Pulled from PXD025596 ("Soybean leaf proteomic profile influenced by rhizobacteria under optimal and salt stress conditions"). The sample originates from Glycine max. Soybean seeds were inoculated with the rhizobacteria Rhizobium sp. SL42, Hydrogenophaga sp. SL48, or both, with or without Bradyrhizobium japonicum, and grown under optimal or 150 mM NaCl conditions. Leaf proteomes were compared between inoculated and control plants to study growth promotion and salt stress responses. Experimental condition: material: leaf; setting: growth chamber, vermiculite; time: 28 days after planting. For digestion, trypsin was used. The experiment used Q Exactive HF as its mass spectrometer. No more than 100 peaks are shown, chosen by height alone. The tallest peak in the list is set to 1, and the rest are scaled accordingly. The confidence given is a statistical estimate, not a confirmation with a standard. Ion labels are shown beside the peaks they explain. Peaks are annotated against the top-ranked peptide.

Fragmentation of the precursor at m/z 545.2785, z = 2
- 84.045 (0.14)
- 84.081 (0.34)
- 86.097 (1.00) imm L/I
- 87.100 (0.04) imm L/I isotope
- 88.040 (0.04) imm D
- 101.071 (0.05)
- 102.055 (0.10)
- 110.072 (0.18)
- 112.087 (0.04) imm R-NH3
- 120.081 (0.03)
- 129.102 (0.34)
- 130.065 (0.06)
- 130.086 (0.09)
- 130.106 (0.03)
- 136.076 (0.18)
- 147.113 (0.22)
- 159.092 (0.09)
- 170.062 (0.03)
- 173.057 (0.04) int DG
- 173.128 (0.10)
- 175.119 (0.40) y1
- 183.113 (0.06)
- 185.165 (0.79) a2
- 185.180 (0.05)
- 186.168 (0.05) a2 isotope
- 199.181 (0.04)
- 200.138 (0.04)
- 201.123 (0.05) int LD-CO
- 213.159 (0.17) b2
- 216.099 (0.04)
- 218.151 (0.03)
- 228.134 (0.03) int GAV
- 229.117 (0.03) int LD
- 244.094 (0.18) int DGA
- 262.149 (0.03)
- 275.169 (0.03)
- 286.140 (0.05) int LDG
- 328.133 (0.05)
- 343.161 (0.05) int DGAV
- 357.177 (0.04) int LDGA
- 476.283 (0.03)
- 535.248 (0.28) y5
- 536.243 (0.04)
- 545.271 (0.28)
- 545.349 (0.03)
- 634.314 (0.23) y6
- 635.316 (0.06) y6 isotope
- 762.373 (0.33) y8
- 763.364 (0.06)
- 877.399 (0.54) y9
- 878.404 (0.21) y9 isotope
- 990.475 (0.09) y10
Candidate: VLDGAVGTSDR [0.99]
Mods: none; Formula: C44H76N14O18; Theoretical neutral mass: 1088.5462 Da; Explained intensity: 63%; Measured neutral mass: 1088.542 Da; Residues the ladder does not order: G4-A5, G7-D10